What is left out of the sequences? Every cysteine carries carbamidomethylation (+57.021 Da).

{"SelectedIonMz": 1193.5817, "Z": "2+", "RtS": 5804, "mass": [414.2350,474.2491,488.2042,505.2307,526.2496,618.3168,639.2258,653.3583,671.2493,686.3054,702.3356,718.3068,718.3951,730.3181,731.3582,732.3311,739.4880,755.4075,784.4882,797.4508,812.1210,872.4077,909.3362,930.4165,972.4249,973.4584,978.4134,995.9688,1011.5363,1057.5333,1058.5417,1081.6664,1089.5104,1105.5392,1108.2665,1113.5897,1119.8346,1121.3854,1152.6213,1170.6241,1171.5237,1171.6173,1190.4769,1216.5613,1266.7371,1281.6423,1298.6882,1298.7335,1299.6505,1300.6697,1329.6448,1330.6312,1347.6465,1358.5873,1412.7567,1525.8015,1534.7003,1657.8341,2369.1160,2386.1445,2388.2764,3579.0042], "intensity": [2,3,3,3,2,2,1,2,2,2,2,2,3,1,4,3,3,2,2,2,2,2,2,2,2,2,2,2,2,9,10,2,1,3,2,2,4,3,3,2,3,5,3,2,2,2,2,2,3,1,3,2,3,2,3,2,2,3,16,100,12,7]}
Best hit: GEALTEEMNIQLPENVIDGSAR (90%)
Theoretical neutral mass: 2385.1482 Da; Intensity explained: 16%; Backbone bonds with an ion: 7 of 21; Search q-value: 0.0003
Peak annotations: 488.2042 y5-NH3, 505.2307 y5, 618.3168 y6, 702.3356 a7, 730.3181 b7, 1057.5333 y10, 1058.5417 y10 M+1, 1152.6213 y11-H2O, 1170.6241 y11, 1216.5613 b11, 1281.6423 y12-NH3, 1298.6882 y12, 1329.6448 b12, 1525.8015 y14

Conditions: The peptides come from proteins digested with trypsin. MS/MS acquired on timsTOF Pro.